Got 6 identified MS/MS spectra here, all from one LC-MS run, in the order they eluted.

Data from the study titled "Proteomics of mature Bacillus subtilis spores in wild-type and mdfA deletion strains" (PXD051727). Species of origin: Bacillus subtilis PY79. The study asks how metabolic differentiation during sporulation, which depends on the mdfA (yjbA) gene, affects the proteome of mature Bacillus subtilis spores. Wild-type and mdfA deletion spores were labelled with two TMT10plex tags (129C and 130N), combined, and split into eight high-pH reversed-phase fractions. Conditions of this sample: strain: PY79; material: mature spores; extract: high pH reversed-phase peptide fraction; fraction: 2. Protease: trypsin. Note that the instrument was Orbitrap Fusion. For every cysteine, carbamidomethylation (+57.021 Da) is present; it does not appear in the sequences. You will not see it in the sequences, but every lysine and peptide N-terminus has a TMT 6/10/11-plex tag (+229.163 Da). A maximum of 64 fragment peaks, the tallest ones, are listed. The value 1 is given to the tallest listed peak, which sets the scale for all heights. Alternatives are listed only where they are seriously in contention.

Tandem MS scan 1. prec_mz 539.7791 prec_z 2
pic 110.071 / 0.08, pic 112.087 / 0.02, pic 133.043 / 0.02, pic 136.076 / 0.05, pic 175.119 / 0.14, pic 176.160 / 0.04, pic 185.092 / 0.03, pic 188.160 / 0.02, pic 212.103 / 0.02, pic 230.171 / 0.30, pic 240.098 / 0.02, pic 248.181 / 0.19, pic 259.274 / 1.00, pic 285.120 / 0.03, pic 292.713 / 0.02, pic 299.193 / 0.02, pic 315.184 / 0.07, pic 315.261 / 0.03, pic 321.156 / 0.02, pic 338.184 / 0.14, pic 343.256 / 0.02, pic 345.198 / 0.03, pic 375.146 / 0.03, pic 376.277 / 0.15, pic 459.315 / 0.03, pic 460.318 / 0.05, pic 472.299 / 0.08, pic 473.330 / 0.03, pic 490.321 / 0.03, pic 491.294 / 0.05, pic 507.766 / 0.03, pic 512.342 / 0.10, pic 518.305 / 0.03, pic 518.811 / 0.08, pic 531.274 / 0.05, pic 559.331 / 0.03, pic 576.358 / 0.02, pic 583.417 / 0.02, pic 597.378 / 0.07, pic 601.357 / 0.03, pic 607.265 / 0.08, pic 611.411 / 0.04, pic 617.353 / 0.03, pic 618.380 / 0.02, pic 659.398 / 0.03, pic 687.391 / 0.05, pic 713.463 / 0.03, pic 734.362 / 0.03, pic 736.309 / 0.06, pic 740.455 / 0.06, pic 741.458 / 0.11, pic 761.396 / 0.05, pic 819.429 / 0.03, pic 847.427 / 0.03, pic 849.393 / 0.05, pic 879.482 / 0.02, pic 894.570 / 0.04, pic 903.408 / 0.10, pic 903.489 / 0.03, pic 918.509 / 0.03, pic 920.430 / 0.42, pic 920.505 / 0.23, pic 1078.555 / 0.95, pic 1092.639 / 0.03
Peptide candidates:
1. IESQCGR, probability 90%
Calculated mass: 1077.5440 Da; Matched intensity: 34%; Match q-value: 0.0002; Source protein: NADPH-dependent reductase BacG (bacG, P39644)
Explained peaks:
175.119	y1
607.265	y5
736.309	y6
343.256	b1
472.299	b2
559.331	b3
687.391	b4
847.427	b5
375.146	y3-NH3
315.261	a1
659.398	a4
819.429	a5
531.274	prec-NH3++
1078.555	prec
112.087	Imm-R-NH3
133.043	Imm-C(cam)
230.171	cleaved tag

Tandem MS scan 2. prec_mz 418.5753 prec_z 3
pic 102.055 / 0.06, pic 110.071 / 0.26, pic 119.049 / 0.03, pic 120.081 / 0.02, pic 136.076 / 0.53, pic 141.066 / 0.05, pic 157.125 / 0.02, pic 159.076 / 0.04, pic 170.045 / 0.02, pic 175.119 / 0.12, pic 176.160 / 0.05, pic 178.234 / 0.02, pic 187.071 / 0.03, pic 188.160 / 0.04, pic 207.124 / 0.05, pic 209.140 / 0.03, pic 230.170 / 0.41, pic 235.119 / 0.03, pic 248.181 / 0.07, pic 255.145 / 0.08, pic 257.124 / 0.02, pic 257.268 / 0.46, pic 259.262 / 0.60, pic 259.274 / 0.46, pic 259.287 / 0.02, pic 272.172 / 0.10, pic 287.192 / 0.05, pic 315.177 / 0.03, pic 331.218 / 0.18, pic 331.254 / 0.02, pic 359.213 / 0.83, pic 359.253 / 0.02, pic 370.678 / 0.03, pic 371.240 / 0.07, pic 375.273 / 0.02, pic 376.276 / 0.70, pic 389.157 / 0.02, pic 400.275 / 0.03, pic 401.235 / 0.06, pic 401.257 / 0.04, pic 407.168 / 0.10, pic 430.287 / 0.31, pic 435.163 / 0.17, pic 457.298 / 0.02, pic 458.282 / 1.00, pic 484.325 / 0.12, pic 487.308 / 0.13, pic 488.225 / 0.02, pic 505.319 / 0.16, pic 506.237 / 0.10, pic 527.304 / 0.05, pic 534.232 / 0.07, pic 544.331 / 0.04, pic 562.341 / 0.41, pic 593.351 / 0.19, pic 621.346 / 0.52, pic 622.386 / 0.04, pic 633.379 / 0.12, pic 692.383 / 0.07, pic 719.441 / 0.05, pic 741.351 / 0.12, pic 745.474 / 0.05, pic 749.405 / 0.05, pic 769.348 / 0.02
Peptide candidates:
1. EVYAGEK, probability 99%
Calculated mass: 1252.7069 Da; Matched intensity: 60%; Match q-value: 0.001; Source protein: Isocitrate dehydrogenase [NADP] (icd, P39126)
Explained peaks:
376.276	y1
505.319	y2
562.341	y3
633.379	y4
359.213	b1
458.282	b2
621.346	b3
692.383	b4
749.405	b5
359.253	y1-NH3
487.308	y2-H2O
544.331	y3-H2O
331.218	a1
430.287	a2
593.351	a3
159.076	int GE-CO
187.071	int GE
102.055	Imm-E
136.076	Imm-Y
230.170	cleaved tag

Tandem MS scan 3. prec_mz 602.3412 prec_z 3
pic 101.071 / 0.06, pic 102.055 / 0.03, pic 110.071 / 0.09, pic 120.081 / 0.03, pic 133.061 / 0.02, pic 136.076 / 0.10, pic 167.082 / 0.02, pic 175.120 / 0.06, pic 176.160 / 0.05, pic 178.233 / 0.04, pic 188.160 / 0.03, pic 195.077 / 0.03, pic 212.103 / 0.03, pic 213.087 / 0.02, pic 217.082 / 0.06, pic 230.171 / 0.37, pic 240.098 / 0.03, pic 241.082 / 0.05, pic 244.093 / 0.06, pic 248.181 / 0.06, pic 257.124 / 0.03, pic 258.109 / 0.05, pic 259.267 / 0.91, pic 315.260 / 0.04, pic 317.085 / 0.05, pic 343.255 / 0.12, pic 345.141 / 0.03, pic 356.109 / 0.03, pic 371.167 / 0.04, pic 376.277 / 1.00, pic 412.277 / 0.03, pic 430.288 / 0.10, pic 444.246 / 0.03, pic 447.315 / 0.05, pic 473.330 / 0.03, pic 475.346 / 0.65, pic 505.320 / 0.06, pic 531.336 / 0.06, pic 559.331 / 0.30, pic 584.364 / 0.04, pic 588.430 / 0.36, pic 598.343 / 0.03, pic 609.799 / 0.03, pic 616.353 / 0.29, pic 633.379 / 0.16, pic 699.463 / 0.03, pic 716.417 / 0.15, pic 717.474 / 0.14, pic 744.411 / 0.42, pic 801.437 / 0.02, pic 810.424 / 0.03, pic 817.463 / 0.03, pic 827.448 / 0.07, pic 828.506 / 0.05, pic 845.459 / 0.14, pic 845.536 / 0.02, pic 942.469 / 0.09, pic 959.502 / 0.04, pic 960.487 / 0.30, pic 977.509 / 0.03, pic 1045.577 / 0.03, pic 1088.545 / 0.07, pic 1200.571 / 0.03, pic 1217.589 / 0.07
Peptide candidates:
1. LSEGQTDQELVK, probability 99%
Calculated mass: 1803.9984 Da; Matched intensity: 70%; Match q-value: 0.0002; Source protein: Transcription-repair-coupling factor (mfd, P37474)
Explained peaks:
376.277	y1
475.346	y2
588.430	y3
717.474	y4
845.536	y5
343.255	b1
430.288	b2
559.331	b3
616.353	b4
744.411	b5
845.459	b6
960.487	b7
1088.545	b8
1217.589	b9
699.463	y4-H2O
828.506	y5-NH3
412.277	b2-H2O
598.343	b4-H2O
827.448	b6-H2O
942.469	b7-H2O
1200.571	b9-NH3
315.260	a1
531.336	a3
716.417	a5
817.463	a6
217.082	int SE
240.098	int QE-H2O
244.093	int DQ
258.109	int QE
345.141	int QTD
101.071	Imm-Q
102.055	Imm-E
230.171	cleaved tag

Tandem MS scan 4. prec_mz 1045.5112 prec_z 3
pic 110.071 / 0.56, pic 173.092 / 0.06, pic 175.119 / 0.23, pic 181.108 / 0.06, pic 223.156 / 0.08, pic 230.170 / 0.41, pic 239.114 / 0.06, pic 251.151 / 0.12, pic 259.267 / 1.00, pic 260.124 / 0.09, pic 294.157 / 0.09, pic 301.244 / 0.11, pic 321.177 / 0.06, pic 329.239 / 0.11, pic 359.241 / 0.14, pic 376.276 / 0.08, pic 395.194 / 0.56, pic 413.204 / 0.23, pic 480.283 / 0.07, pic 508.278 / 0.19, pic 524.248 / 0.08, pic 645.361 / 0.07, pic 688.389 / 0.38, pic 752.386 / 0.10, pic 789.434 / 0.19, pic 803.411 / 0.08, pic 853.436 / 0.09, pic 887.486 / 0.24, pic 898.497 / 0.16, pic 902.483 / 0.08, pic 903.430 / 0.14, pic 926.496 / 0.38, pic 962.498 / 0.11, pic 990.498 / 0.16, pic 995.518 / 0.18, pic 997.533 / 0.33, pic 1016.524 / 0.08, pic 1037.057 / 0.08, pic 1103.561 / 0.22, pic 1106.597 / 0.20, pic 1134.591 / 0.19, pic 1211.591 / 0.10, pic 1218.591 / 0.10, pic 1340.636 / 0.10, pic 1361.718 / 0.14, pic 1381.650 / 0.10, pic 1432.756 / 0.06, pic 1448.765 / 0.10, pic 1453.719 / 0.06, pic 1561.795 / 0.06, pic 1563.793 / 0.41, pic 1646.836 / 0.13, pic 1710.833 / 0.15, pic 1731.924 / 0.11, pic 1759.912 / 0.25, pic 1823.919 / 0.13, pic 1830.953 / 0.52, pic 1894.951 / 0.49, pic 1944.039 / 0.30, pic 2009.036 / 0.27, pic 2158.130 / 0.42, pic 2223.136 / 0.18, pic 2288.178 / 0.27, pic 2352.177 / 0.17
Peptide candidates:
1. M(+15.99)LFDTHAHLNAEQYDTDLEEVIER, probability 90%
Calculated mass: 3133.4865 Da; Matched intensity: 33%; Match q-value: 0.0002; Source protein: Uncharacterized metal-dependent hydrolase YabD (yabD, P37545)
Explained peaks:
175.119	y1
645.361	y5
887.486	y7
1103.561	y9
1218.591	y10
1381.650	y11
752.386	b4
853.436	b5
990.498	b6
688.389	b4-CH4SO
789.434	b5-CH4SO
926.496	b6-CH4SO
997.533	b7-CH4SO
1134.591	b8-CH4SO
1361.718	b10-CH4SO
1432.756	b11-CH4SO
1561.795	b12-CH4SO
962.498	a6
110.071	Imm-H
230.170	cleaved tag

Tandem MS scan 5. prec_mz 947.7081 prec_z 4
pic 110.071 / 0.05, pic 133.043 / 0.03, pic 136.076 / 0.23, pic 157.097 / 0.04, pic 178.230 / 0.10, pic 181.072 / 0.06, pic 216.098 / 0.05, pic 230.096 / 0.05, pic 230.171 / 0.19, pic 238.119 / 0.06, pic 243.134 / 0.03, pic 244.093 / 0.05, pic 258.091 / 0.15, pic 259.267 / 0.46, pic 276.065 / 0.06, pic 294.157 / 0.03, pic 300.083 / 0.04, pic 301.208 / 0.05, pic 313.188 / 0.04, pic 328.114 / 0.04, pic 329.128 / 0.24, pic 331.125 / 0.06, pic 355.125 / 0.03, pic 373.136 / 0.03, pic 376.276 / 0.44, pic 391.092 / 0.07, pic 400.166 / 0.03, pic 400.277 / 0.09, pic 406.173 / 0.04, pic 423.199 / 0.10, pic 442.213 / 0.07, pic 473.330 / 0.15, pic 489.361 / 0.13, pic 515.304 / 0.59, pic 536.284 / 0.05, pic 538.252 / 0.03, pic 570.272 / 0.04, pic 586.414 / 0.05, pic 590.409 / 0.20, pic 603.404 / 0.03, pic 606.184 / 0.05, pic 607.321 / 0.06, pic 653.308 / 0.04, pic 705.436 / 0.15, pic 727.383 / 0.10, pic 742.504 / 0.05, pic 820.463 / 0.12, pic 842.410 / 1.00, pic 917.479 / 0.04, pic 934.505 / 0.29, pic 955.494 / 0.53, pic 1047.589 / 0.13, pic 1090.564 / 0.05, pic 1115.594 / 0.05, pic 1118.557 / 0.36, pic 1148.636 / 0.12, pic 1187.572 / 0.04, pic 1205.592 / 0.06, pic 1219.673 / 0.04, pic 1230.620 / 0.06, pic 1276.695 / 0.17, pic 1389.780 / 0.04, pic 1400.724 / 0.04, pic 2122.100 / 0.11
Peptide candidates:
1. AVDPDDIYSQDCDIYAPCALGATINDDTIK, probability 99%
Calculated mass: 3786.8010 Da; Matched intensity: 77%; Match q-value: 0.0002; Source protein: Leucine dehydrogenase (yqiT, P54531)
Explained peaks:
376.276	y1
489.361	y2
590.409	y3
705.436	y4
820.463	y5
934.505	y6
1047.589	y7
1148.636	y8
1219.673	y9
1276.695	y10
1389.780	y11
1090.564	y18++
301.208	b1
400.277	b2
515.304	b3
727.383	b5
842.410	b6
955.494	b7
1118.557	b8
1205.592	b9
917.479	y6-NH3
1187.572	b9-H2O
216.098	int SQ
230.096	int PC-CO
244.093	int QD
258.091	int PC
276.065	int DC
313.188	int ALGA
328.114	int DPD
329.128	int APC
331.125	int SQD
391.092	int DCD
400.166	int APCA
442.213	int PCAL
570.272	int PCALGA
133.043	Imm-C(cam)
136.076	Imm-Y
230.171	cleaved tag

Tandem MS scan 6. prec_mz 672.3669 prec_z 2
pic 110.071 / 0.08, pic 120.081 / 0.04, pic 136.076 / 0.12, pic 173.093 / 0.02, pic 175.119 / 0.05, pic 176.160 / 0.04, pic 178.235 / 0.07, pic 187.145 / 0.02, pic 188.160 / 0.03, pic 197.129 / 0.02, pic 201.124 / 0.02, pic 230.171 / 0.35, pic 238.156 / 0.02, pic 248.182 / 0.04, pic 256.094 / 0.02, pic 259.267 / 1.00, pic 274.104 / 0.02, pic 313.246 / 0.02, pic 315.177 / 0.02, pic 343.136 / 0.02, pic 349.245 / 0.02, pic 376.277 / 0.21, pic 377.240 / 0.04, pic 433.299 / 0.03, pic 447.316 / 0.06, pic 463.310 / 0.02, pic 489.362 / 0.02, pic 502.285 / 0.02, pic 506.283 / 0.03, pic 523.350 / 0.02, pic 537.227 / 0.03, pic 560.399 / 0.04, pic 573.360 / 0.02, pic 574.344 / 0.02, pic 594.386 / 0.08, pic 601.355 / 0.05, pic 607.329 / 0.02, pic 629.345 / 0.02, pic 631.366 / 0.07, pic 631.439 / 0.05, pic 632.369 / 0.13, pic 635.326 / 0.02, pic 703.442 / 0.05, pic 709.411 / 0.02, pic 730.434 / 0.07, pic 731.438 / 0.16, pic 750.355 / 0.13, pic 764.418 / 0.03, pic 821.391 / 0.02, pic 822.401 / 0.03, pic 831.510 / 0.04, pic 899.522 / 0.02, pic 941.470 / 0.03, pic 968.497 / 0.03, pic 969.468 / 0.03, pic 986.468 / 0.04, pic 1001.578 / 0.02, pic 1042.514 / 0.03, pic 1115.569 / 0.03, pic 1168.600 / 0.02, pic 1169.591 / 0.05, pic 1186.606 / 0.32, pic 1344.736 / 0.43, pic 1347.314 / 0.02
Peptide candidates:
1. FEEDAFK, probability 90%
Calculated mass: 1342.7175 Da; Matched intensity: 21%; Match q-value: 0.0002; Source protein: Serine--tRNA ligase (serS, P37464)
Explained peaks:
376.277	y1
523.350	y2
594.386	y3
709.411	y4
377.240	b1
506.283	b2
635.326	b3
750.355	b4
821.391	b5
349.245	a1
607.329	a3
120.081	Imm-F
230.171	cleaved tag